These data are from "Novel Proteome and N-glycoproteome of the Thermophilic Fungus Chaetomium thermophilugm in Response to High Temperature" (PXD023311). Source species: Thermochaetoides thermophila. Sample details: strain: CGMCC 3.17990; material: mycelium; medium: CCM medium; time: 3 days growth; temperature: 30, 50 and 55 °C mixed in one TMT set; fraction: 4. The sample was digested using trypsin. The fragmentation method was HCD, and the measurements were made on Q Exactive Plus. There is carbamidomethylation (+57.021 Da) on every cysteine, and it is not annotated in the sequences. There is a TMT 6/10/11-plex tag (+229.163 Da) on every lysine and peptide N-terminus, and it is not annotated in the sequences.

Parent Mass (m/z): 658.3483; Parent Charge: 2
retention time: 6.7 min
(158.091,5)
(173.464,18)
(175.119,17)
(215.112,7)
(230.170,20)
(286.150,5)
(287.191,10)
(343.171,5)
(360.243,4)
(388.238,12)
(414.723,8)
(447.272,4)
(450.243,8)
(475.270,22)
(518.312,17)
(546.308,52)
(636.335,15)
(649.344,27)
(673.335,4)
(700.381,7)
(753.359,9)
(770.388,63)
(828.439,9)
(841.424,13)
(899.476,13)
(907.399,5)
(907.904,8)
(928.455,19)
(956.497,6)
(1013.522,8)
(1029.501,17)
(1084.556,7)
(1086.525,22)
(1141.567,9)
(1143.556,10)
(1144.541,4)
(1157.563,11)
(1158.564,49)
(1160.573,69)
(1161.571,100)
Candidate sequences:
#1 GTSAPGAGAGGAGR (confidence 0.99)
Modifications: only the fixed ones
Chemical formula: C50[13C]4H91N18[15N]O19
Calculated mass: 1314.6843 Da
Precursor error: -1.7 ppm
Backbone bonds with an ion: 12 of 13
From protein: Cytochrome b561 domain-containing protein (CTHT_0026070, G0S6A6)
Residues: 752-765
Organism: Chaetomium thermophilum
Order not shown by the fragments: A7-G8
Peak labels:
158.091  y1-NH3
175.119  y1
215.112  y2-NH3
230.170  whole tag
286.150  y3-NH3
287.191  b1
343.171  y4-NH3
360.243  a2
388.238  b2
447.272  a3
475.270  b3
518.312  a4
546.308  b4
649.344  p-H2O(2+)
673.335  y9
700.381  b6
753.359  y10-NH3
770.388  y10
828.439  b8
841.424  y11
899.476  b9
928.455  y12
956.497  b10
1013.522  b11
1029.501  y13
1084.556  b12
1141.567  b13